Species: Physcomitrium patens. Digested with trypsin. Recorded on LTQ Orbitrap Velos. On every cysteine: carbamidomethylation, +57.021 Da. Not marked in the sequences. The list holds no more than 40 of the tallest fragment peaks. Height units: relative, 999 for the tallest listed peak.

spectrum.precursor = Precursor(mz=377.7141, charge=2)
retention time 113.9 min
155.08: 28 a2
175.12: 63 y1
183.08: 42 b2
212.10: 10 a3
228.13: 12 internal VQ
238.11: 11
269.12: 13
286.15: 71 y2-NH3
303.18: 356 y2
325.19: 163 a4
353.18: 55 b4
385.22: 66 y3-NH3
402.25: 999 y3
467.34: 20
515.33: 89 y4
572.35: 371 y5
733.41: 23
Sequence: [Gln->pyro-Glu]-QAGLVQR
Conf.: near certain
Other possibilities: n/a
PTMs: cyclisation to pyroglutamate on the N-terminus; Elemental formula: C32H55N11O10; Bonds covered: 5 of 6; Residues the ladder does not order: Q1-A2